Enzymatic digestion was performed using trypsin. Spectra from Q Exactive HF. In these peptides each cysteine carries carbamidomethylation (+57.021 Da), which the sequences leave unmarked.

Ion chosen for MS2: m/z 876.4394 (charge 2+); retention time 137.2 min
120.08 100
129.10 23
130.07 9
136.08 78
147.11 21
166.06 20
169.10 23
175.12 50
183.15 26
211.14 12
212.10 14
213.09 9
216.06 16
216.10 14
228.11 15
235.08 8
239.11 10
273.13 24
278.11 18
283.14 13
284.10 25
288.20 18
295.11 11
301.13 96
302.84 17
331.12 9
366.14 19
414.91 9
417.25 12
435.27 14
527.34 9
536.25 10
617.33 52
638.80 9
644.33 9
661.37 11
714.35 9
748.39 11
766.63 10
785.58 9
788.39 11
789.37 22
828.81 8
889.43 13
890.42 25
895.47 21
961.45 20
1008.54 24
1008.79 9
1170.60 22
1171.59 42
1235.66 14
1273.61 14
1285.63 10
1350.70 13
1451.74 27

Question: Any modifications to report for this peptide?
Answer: None.

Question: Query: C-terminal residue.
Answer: Arginine, symbol R.

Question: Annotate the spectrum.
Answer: y1 175.12; y2 288.20; y3 435.27; y5 661.37; y6 748.39; y7 895.47; y8 1008.54; y10 1235.66; y11 1350.70; y12 1451.74; b2 301.13; b13^2+ 789.37; y5-NH3 644.33; a2 273.13; int. HT 239.11; int. TDN 331.12; immonium F 120.08; immonium Y 136.08

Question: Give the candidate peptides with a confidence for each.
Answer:
1. YHTDNIIFSPEFLR | 99%

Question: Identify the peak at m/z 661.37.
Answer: m/z 661.37 is identified as y5, representing the last 5 residues (PEFLR), charge 1+.

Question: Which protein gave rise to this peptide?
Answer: UDP-glucose 6-dehydrogenase (ugd, B4F145, Proteus mirabilis), residues 131 to 144.

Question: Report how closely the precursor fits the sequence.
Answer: From the calculated m/z, 876.4412, an error of -2.1 ppm follows.